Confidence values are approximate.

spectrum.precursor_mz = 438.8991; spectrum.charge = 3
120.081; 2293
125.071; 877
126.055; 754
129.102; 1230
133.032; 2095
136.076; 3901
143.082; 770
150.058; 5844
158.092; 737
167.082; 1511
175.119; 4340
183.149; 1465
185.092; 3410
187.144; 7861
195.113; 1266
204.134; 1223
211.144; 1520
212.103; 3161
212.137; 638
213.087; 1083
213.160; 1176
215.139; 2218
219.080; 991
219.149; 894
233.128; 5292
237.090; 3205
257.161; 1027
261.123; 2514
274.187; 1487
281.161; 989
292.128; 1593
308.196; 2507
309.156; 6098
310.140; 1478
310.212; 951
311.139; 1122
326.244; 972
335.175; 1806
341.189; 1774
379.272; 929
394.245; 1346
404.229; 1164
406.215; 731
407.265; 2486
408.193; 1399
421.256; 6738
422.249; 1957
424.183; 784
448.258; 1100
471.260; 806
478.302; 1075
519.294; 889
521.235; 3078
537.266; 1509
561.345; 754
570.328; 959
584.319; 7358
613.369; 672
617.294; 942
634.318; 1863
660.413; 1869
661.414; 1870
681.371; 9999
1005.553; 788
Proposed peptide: DPPPNLPYFVR
Chance of being right: 99%
Modified residues: none | Calculated monoisotopic mass: 1313.6768 Da | Protein's organism: Homo sapiens
Peak assignments: 120.081 is immonium F, 136.076 is immonium Y, 158.092 is y(1)-17, 175.119 is y(1), 183.149 is int LP-28, 185.092 is a(2), 195.113 is int PP, 211.144 is int LP, 212.103 is int PN, 213.087 is b(2), 233.128 is int PY-28, 257.161 is y(2)-17, 261.123 is int PY, 274.187 is y(2), 292.128 is b(3)-18, 309.156 is int PPN, 310.140 is b(3), 311.139 is int YF, 341.189 is y(5)^2, 404.229 is y(3)-17, 408.193 is int PYF, 421.256 is y(3), 519.294 is int PPPNL, 521.235 is b(5), 584.319 is y(4), 617.294 is b(6)-17, 634.318 is b(6), 681.371 is y(5), 1005.553 is y(8)

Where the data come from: The analysed material came from Homo sapiens. The digesting enzyme was trypsin. Fragmentation by HCD.